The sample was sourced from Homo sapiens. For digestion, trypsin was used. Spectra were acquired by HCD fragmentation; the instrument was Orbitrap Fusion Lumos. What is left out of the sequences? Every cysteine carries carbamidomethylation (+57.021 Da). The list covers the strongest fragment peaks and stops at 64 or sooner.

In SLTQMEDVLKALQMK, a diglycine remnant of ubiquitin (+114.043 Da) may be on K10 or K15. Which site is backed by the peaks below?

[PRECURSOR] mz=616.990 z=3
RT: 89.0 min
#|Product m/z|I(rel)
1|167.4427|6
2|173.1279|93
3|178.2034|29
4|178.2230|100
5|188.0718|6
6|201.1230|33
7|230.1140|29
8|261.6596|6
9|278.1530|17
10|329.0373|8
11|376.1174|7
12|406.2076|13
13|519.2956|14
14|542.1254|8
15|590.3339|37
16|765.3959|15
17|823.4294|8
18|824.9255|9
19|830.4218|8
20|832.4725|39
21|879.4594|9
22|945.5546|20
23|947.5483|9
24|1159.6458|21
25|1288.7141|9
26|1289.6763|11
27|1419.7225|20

The peptide is SLTQMEDVLK(+114.04)ALQMK, with the modification on K10. Agreement with y2 at 278.1530, y4 at 519.2956 and y5 at 590.3339 is found for K10 but not for K15.

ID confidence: 99%
Peak annotations:
ion	m/z
a2	173.1279
b2	201.1230
int TQ	230.1140
y2	278.1530
int MED	376.1174
y3	406.2076
y4	519.2956
y5	590.3339
y12-18^2	765.3959
y13^2	824.9255
y6	832.4725
y7	945.5546
y9	1159.6458
y11	1419.7225